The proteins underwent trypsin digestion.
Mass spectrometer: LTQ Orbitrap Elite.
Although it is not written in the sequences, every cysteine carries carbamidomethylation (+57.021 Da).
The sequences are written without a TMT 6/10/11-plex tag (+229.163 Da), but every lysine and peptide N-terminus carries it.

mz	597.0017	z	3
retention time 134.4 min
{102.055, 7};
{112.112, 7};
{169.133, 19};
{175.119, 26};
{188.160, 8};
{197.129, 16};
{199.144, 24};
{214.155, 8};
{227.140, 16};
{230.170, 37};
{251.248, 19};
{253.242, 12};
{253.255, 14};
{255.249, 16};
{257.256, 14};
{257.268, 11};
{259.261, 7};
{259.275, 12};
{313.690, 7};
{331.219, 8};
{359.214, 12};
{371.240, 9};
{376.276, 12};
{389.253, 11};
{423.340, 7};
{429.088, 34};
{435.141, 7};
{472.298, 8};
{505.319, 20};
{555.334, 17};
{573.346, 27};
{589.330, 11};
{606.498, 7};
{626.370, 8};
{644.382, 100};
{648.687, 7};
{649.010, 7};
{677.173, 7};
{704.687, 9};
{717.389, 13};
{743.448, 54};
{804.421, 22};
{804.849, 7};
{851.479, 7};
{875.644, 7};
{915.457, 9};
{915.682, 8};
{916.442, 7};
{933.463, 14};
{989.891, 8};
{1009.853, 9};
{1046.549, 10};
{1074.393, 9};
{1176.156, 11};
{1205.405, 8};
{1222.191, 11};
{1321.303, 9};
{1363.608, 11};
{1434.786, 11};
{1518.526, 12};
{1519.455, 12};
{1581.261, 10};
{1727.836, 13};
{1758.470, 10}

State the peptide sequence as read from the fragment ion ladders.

The precursor's neutral mass is 1787.983 Da, given m/z 597.0017 and charge 3+.

y series read C-terminus first; origin at water plus a proton (19.018):
y1 175.119: +156.101 = R
y3 389.253: +214.134 = a gap that fits L/I + T (order open)
y5 589.330: +200.077 = a gap that fits A + E (order open)
y6 717.389: +128.059 = Q
y7 804.421: +87.032 = S
y8 933.463: +129.042 = E
y9 1046.549: +113.086 = L/I
End of the y ladder to MH+: 742.44 = residues not identified by this step

b series, N-terminal end first, starting from the mass of a proton (1.007):
b1 359.214: +358.207 = E with the terminal +229.16
b2 472.298: +113.084 = L/I
b3 573.346: +101.048 = T
b4 644.382: +71.036 = A
b5 743.448: +99.066 = V

These singly charged ions give only part of the sequence: ELTAVLESQ{200.077}{214.134}R. L is written for L/I.

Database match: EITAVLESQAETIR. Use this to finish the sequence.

Gap 200.077 -> AE (200.080)
Gap 214.134 -> TI (214.132)
Total: 1787.983 Da calculated, 1787.983 Da from the precursor.

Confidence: 99%
Peaks accounted for:
102.055  imm E
175.119  y1
230.170  intact tag
331.219  a1
359.214  b1
371.240  y3-H2O
389.253  y3
472.298  b2
555.334  b3-H2O
573.346  b3
589.330  y5
626.370  b4-H2O
644.382  b4
717.389  y6
743.448  b5
804.421  y7
915.457  y8-H2O
916.442  y8-NH3
933.463  y8
1046.549  y9